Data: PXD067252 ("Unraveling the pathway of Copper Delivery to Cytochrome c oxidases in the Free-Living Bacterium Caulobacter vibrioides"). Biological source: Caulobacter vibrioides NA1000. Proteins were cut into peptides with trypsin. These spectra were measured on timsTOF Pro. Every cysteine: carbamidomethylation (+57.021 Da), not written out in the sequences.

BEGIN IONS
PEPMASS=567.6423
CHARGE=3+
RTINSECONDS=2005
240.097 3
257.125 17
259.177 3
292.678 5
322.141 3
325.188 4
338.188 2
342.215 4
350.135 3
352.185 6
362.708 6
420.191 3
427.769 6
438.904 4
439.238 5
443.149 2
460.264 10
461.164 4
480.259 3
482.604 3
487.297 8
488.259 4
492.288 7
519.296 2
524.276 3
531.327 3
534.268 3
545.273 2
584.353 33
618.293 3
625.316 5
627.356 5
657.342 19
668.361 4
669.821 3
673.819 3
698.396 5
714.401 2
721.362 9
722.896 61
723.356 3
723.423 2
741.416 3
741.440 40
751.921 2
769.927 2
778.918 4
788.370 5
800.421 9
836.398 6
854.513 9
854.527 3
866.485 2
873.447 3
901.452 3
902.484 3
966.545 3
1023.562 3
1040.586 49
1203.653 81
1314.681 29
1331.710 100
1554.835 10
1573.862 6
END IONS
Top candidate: AGQIQYGEIPALERR
Probability: 99%
Could also be: none found
Formula: C74H121N23O23
Matched intensity: 66%
Measured neutral mass: 1699.905 Da
Marked peaks: 460.264 (y3) | 741.440 (y6) | 854.527 (y7) | 427.769 (y7(2+)) | 492.288 (y8(2+)) | 1040.586 (y9) | 1203.653 (y10) | 1331.710 (y11) | 722.896 (y12(2+)) | 257.125 (b3) | 627.356 (y5-NH3) | 723.423 (y6-H2O) | 362.708 (y6-NH3(2+)) | 966.545 (y8-NH3) | 1023.562 (y9-NH3) | 1314.681 (y11-NH3) | 1554.835 (y13-H2O) | 240.097 (b3-NH3) | 480.259 (b5-H2O) | 350.135 (int YGE)